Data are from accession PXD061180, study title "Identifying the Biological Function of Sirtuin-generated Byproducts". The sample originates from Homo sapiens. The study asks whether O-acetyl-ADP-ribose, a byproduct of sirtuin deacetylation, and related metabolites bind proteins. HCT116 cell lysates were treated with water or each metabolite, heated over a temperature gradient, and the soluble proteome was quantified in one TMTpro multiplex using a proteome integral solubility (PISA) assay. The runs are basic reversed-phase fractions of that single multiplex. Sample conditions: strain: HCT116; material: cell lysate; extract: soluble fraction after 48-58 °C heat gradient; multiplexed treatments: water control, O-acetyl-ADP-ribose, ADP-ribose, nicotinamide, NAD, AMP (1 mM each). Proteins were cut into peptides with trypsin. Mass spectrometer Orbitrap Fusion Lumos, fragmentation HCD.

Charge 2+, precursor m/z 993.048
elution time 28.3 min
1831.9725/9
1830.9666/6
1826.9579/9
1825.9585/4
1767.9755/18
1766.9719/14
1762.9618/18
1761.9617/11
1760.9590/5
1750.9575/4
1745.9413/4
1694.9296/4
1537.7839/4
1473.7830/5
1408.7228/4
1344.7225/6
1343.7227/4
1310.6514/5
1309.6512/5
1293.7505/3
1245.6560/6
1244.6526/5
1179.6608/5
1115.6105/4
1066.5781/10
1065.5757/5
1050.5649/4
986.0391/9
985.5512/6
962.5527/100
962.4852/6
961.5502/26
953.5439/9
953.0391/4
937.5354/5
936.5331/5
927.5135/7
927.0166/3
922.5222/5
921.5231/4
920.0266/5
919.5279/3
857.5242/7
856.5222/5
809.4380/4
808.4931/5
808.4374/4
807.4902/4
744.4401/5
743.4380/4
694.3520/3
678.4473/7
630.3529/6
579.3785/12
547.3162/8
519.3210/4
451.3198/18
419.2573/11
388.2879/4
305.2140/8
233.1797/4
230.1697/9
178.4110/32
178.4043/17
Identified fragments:
451.3198,y1 +K(tmtpro)
579.3785,y2 +Q
678.4473,y3 +V
807.4902,y4 +E
936.5331,y5 +E
1065.5757,y6 +E
419.2573,b1 +(tmtpro)-N
547.3162,b2 +Q
694.3520,b3 +M(ox)
630.3529,b3-CH4SO
743.4380,b4-CH4SO
856.5222,b5-CH4SO
519.3210,a2
305.2140,cleaved tag
937.5354,y5 isotope
Peptide call: (tmtpro)-NQM(ox)LIEEEVQK(tmtpro) (high)
Modifications: a TMTpro tag on the N-terminus, oxidation on M3 and a TMTpro tag on K11
Molecular formula: C73[13C]14H147N17[15N]4O28S
Theoretical neutral mass: 1984.0796 Da
Backbone bonds with an ion: 9 of 10
Protein match: Ubiquitin carboxyl-terminal hydrolase isozyme L5 (UCHL5, Q9Y5K5)
Position in protein: 267-277
Observed mass: 1984.081 Da
Residues the ladder does not order: none